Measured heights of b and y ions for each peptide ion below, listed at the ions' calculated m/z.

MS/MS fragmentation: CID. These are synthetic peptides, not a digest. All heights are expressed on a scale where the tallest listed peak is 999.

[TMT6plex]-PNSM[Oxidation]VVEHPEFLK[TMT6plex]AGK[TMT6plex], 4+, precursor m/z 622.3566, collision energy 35
376.28 60 y1+
431.30 60 y4++
433.30 30 y2+
441.27 20 b2+
449.95 70 y8+++
487.84 40 y5++
495.64 80 y9+++
504.33 60 y3+
528.30 20 b3+
538.65 130 y10+++
561.38 90 y6++
570.29 150 b8++
571.67 50 y11+++
604.70 70 y12+++
625.90 30 y7++
661.70 40 b13+++
674.42 999 y8++
675.33 230 b4+
683.34 20 b10++
685.38 20 b14+++
742.95 90 y9++
756.87 70 b11++
774.40 60 b5+
807.47 80 y10++
813.41 10 b12++
857.01 30 y11++
873.47 40 b6+
1002.51 100 b7+
1139.57 20 b8+

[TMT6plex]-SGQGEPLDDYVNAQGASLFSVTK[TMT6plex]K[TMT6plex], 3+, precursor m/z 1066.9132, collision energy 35
317.20 20 b1+
367.27 10 y2++
374.22 20 b2+
376.28 150 y1+
417.79 30 y3++
467.33 40 y4++
502.28 110 b3+
510.84 90 y5++
559.30 100 b4+
584.38 120 y6++
640.92 70 y7++
684.44 180 y8++
688.35 999 b5+
719.96 70 y9++
733.53 150 y2+
748.47 260 y10++
785.40 30 b6+
812.50 210 y11++
834.58 460 y3+
848.01 240 y12++
898.48 120 b7+
905.04 310 y13++
933.65 230 y4+
954.57 110 y14++
1013.51 749 b8+
1020.68 500 y5+
1036.10 589 y15++
1093.61 649 y16++
1128.54 629 b9+
1151.13 90 y17++
1167.75 480 y6+
1207.67 20 y18++
1256.20 390 y19++
1280.83 190 y7+
1291.60 280 b10+
1320.72 50 y20++
1349.23 50 y21++
1367.87 310 y8+
1390.67 430 b11+
1412.23 280 b23++
1413.26 140 y22++
1438.90 100 y9+
1441.77 70 y23++
1495.92 310 y10+
1504.71 200 b12+
1575.75 180 b13+
1623.98 60 y11+
1695.02 50 y12+
1703.81 120 b14+
1760.83 30 b15+
1809.06 80 y13+
1831.87 70 b16+
1908.13 10 y14+
1918.90 20 b17+

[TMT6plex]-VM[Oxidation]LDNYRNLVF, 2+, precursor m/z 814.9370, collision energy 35
329.24 100 b1+
650.82 200 y10++
682.86 300 b9++
704.39 400 b4+
732.40 999 b10++
925.49 799 y7+
1300.64 100 y10+

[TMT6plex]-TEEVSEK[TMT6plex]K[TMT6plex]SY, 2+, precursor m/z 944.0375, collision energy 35
331.22 109 b1+
460.26 239 b2+
556.84 33 y5++
589.30 500 b3+
600.36 87 y6++
626.37 239 y3+
631.36 54 b7++
649.89 293 y7++
688.37 261 b4+
714.41 282 y8++
775.40 130 b5+
778.93 87 y9++
809.98 999 b8++
853.50 695 b9++
904.45 478 b6+
983.63 510 y4+
1112.67 109 y5+
1199.70 489 y6+
1261.70 185 b7+
1298.77 326 y7+
1427.81 250 y8+
1556.86 141 y9+

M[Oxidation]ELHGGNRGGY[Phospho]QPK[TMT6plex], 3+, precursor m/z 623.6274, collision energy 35
237.17 10 y2++
277.09 90 b2+
292.63 10 b5++
376.28 40 y1+
378.16 10 b7++
390.17 150 b3+
451.22 20 y5++
456.21 60 b8++
473.33 410 y2+
479.73 40 y6++
484.72 50 b9++
513.23 60 b10++
527.23 190 b4+
557.78 80 y7++
584.25 100 b5+
601.39 240 y3+
614.81 659 y8++
634.75 90 b11++
641.27 50 b6+
643.32 190 y9++
671.83 999 y10++
698.78 350 b12++
740.36 739 y11++
755.31 10 b7+
796.90 230 y12++
844.42 20 y4+
861.42 10 y13++
901.44 30 y5+
911.42 10 b8+
958.46 50 y6+

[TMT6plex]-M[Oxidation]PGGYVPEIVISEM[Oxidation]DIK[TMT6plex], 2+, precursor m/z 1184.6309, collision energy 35
376.28 240 y1+
377.21 220 b1+
474.26 70 b2+
489.36 609 y2+
531.28 50 b3+
588.30 60 b4+
604.39 90 y3+
646.87 30 y9++
751.42 350 y4+
759.92 60 y11++
809.45 10 y12++
850.43 809 b6+
880.46 70 y5+
947.49 30 b7+
967.50 310 y6+
996.53 400 y16++
1076.53 130 b8+
1080.58 190 y7+
1189.61 20 b9+
1288.68 140 b10+
1292.73 50 y9+
1401.76 140 b11+
1421.78 10 y10+
1518.83 999 y11+
1617.90 240 y12+
1764.88 20 b14+
1780.96 30 y13+
1837.98 50 y14+
1879.90 210 b15+
1895.00 10 y15+
1992.06 340 y16+
1992.99 529 b16+

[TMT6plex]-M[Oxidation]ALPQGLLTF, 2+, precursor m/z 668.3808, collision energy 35
267.13 312 y2+
380.22 312 y3+
493.30 31 y4+
550.32 94 y5+
561.33 999 b3+
775.43 812 y7+
786.44 156 b5+
843.46 187 b6+
956.54 749 b7+
1069.63 468 b8+

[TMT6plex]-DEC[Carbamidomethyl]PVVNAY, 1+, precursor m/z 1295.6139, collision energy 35
474.24 120 b2+
634.27 400 b3+
662.35 50 y6+
731.32 110 b4+
822.38 30 y7+
830.39 739 b5+
929.46 999 b6+
951.42 10 y8+
1043.50 819 b7+
1114.54 989 b8+

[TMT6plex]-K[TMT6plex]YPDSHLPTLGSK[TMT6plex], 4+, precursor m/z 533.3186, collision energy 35
294.22 20 b1++
376.28 50 y1+
396.23 70 b6+++
416.26 290 y6++
424.28 10 b3++
433.92 50 b7+++
463.31 100 y2+
466.27 30 b8+++
472.80 20 y7++
481.79 130 b4++
499.95 240 b9+++
515.28 20 y12+++
520.33 260 y3+
525.31 10 b5++
537.65 20 b10+++
556.66 140 b11+++
584.85 40 y9++
585.67 60 b12+++
593.83 260 b6++
633.41 90 y4+
650.38 999 b7++
734.46 30 y5+
749.43 40 b9++
750.49 10 b2+
831.51 50 y6+

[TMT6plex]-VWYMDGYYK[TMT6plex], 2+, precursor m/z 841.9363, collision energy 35
329.24 210 b1+
376.28 250 y1+
515.32 180 b2+
539.34 120 y2+
677.82 20 y8++
678.38 170 b3+
702.40 30 y3+
759.42 999 y4+
809.42 120 b4+
874.45 130 y5+
924.45 829 b5+
981.47 40 b6+
1005.49 190 y6+
1144.53 110 b7+
1168.55 240 y7+
1307.60 80 b8+
1354.63 360 y8+

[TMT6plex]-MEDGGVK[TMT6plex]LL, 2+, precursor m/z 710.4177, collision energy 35
361.21 80 b1+
490.25 150 b2+
530.32 20 y8++
588.33 639 b7++
602.44 120 y3+
605.28 999 b3+
644.87 569 b8++
662.30 70 b4+
719.32 40 b5+
758.53 30 y5+
815.56 999 y6+
818.39 90 b6+
930.58 160 y7+
1059.62 120 y8+

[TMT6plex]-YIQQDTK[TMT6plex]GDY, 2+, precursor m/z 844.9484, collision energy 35
393.23 110 b1+
506.32 80 b2+
528.26 10 y7++
634.38 70 b3+
668.39 110 b7++
696.90 60 b8++
711.39 40 y4+
754.41 999 b9++
762.43 50 b4+
812.44 370 y5+
877.46 350 b5+
927.46 50 y6+
978.51 20 b6+
1055.52 50 y7+
1183.58 60 y8+
1296.66 90 y9+